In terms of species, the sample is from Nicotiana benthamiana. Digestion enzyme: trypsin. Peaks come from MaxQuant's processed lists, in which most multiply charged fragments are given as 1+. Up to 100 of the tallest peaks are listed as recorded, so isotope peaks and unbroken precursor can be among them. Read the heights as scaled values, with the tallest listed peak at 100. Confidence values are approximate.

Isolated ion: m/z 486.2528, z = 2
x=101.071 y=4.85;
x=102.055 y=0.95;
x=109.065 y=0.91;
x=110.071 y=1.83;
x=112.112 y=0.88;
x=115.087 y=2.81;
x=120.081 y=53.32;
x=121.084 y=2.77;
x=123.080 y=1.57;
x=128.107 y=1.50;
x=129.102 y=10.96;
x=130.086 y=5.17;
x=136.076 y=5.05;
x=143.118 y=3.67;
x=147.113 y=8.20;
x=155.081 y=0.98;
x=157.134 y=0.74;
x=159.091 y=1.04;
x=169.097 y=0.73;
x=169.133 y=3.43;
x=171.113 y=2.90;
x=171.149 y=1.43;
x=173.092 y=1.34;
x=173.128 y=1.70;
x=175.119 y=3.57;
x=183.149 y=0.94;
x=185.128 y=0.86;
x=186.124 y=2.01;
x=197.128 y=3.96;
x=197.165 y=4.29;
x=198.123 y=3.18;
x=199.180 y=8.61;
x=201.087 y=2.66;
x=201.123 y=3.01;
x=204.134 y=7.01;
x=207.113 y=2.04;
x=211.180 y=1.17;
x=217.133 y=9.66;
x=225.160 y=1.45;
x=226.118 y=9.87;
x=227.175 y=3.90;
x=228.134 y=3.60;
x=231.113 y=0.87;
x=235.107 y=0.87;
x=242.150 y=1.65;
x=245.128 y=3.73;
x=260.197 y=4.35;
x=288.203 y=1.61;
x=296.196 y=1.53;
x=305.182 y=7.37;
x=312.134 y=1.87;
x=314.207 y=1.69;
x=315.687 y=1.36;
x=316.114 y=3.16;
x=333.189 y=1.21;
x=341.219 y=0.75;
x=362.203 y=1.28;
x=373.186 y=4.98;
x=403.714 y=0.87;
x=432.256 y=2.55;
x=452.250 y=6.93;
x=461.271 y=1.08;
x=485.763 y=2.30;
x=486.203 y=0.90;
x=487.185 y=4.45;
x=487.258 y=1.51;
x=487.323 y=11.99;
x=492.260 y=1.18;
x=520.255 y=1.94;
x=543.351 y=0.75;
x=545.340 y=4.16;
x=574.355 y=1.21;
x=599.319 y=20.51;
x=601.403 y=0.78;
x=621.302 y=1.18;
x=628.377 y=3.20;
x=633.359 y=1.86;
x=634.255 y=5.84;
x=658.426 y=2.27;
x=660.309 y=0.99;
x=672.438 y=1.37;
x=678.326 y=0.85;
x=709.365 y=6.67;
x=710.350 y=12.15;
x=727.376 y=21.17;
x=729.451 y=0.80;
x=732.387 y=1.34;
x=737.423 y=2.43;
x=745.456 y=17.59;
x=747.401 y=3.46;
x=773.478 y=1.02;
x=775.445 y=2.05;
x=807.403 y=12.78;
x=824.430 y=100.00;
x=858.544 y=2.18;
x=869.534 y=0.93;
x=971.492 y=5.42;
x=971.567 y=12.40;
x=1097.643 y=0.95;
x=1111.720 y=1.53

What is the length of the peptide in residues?
It has 8 residues.

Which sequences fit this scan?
{"FPQFFTGK": "99%"}

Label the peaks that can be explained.
147.113: y1; 204.134: y2; 305.182: y3; 452.250: y4; 599.319: y5; 727.376: y6; 824.430: y7; 245.128: b2; 373.186: b3; 520.255: b4; 129.102: y1-H2O; 130.086: y1-NH3; 186.124: y2-H2O; 709.365: y6-H2O; 710.350: y6-NH3; 807.403: y7-NH3; 403.714: y7-H2O 2+; 217.133: a2; 492.260: a4; 971.492: precursor; 198.123: PQ-CO internal; 226.118: PQ internal; 621.302: PQFFT internal; 678.326: PQFFTG internal; 101.071: imm(Q); 120.081: imm(F); 121.084: imm(F) iso1

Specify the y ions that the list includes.
y1, y2, y3, y4, y5, y6 and y7.

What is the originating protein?
Vacuolar protein sorting-associated protein 4B-like (LOC104210802, A0A1U7UZA6, Nicotiana sylvestris), residues 152 to 159 (not unique: other genes encoding it, 5).

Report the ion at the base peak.
Peak m/z 824.430 -> y7: the last 7 residues (PQFFTGK), charge 1+.

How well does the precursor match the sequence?
Compared with the calculated m/z (486.2529), the error amounts to -0.2 ppm.